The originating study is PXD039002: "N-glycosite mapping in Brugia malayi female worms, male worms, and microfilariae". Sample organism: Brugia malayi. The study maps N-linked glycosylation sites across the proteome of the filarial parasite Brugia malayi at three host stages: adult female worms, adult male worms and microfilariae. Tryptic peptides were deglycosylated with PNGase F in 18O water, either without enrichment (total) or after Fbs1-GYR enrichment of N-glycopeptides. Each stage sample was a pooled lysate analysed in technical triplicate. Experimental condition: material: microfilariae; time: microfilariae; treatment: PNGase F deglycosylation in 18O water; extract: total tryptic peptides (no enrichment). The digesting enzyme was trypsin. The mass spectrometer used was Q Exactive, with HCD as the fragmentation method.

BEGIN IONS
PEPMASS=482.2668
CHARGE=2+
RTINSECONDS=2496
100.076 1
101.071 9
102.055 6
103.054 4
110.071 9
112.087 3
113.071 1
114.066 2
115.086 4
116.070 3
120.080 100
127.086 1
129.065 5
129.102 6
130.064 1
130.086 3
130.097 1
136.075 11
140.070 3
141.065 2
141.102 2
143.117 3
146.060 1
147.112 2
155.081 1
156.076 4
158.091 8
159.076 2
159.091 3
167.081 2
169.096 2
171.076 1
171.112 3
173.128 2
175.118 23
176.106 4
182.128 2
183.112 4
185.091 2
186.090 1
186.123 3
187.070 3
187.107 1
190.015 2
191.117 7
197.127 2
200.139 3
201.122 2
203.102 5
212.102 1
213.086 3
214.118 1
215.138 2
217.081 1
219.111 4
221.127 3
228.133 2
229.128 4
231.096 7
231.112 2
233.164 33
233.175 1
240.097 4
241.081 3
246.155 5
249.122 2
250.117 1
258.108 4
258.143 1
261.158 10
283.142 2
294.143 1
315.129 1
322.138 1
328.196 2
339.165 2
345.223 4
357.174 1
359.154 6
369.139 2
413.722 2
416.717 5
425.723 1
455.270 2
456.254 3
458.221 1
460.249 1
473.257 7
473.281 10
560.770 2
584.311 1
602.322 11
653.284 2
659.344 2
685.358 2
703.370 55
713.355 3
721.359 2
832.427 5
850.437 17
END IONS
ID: IFTEQVAR (0.99)
Modified residues: none | Molecular formula: C43H70N12O13 | Calculated monoisotopic mass: 962.5185 Da | Precursor mass error: +0.5 ppm | Protein: Bm9680 (Bma-erp-44.1, A0A0K0K040) | Protein's organism: Brugia malayi
Matched peaks:
101.071	immonium Q
102.055	immonium E
112.087	immonium R-NH3
120.080	immonium F
143.117	internal VA-CO
158.091	y1-NH3
171.112	internal VA
175.118	y1
200.139	internal QV-CO
203.102	internal TE-CO
213.086	internal TE-H2O
221.127	internal FT-CO
228.133	internal QV
229.128	y2-NH3
231.096	internal TE
231.112	internal FT-H2O
233.164	a2
240.097	internal EQ-H2O
246.155	y2
249.122	internal FT
258.108	internal EQ
261.158	b2
328.196	y3-NH3
339.165	internal EQV-H2O
345.223	y3
357.174	internal EQV
359.154	internal TEQ
416.717	y7-H2O^2
425.723	y7^2
455.270	y4-H2O
456.254	y4-NH3
458.221	internal TEQV
473.257	prec-H2O^2
473.281	y4
584.311	y5-H2O
602.322	y5
685.358	y6-H2O
703.370	y6
832.427	y7-H2O
850.437	y7